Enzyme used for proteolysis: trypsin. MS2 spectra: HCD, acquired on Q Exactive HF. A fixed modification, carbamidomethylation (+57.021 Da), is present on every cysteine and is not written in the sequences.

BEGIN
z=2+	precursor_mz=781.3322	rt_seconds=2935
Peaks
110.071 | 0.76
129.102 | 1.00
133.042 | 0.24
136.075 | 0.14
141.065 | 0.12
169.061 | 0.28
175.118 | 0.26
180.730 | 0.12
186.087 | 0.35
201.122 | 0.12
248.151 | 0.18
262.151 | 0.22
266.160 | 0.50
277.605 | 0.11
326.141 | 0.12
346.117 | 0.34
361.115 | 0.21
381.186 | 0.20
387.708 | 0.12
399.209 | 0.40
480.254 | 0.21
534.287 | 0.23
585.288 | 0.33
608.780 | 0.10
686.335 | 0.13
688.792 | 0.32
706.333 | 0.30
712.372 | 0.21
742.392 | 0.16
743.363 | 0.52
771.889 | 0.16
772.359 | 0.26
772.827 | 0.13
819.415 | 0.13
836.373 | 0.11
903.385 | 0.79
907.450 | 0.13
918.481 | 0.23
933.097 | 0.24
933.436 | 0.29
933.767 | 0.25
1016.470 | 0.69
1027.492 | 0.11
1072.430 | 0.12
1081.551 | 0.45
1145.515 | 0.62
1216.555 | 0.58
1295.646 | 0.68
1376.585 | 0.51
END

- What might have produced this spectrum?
  GQCAELCGTWHSR (prob. 90%)

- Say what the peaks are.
  110.071,imm. H
133.042,imm. C(cam)
169.061,b(2)-NH3
175.118,y(1)
186.087,b(2)
262.151,y(2)
346.117,b(3)
361.115,CAE internal
399.209,y(3)
585.288,y(4)
608.780,y(10)^2
686.335,y(5)
688.792,y(11)^2
743.363,y(6)
772.827,p-NH3^2
903.385,y(7)
1016.470,y(8)
1145.515,y(9)
1216.555,y(10)
1376.585,y(11)
Probable co-eluting peptide: HKDVYVLGDASSAAK [z=2] - b(2) 266.160, b(3) 381.186, b(4) 480.254, y(6) 534.287, y(8) 706.333, b(6) 742.392, y(9) 819.415, y(10) 918.481, y(11) 1081.551, y(13) 1295.646